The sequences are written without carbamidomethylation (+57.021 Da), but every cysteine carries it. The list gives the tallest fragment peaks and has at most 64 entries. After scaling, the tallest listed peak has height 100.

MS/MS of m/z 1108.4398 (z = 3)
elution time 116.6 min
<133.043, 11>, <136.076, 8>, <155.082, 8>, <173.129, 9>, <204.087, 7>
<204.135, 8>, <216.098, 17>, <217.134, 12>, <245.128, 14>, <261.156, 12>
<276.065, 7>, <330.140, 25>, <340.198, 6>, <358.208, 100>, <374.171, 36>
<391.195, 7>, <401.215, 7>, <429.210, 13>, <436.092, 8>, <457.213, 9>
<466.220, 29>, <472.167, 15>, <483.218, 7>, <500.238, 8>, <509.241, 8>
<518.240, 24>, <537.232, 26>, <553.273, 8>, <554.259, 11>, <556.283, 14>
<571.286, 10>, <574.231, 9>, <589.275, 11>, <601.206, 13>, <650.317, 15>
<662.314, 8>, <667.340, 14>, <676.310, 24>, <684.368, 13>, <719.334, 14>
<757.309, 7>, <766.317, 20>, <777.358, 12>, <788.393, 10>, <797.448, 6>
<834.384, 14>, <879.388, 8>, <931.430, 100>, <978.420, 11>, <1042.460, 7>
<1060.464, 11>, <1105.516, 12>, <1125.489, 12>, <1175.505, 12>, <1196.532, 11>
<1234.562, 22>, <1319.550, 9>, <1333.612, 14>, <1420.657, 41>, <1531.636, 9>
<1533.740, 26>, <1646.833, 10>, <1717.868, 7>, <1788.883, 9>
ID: SLPFEYINDDYCDCPDGSDEPGTSACPGGK, high, 90%
Theoretical neutral mass: 3322.3013 Da
Mass error: -1.1 ppm
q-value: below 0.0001
Protein match: Glucosidase 2 subunit beta (DPMN_056755, A0A9D4CV50)
Residues: 18-47
Order taken from the database: S1-C14, P15-D16, G17-S18, G29-K30
Peak labels: 133.043: Imm-C(cam) | 136.076: Imm-Y | 155.082: int(PG) | 173.129: a2 | 204.135: y2 | 217.134: int(PF-CO) | 245.128: int(PF) | 261.156: y3 | 276.065: int(CD) | 330.140: y7-NH3(2+) | 340.198: y4-H2O | 358.208: y4 | 374.171: int(PFE) | 457.213: y10-H2O(2+) | 466.220: y10(2+) | 472.167: int(PDGSD) | 518.240: y5 | 537.232: int(PFEY) | 556.283: b5-H2O | 574.231: int(PGTSAC) | 589.275: y6 | 650.317: int(PFEYI) | 676.310: y7 | 719.334: b6-H2O | 757.309: y16-H2O(2+) | 766.317: y16(2+) | 777.358: y8 | 834.384: y9 | 931.430: y10 | 1042.460: y11-H2O | 1060.464: y11 | 1175.505: y12 | 1319.550: y14 | 1531.636: y16
Likely co-fragmented peptide: TNNVAALLSVETTDEHDFIK/2 at m/z 1109.05, with 216.098: b2 | 429.210: b4 | 571.286: b6 | 684.368: b7 | 788.393: y6 | 797.448: b8 | 1105.516: y9 | 1234.562: y10 | 1420.657: y12 | 1533.740: y13 | 1646.833: y14 | 1717.868: y15

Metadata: Source organism: Dreissena rostriformis bugensis. Conditions of this sample: material: digestive gland. Enzyme: trypsin. The peptides were measured on Q Exactive HF-X.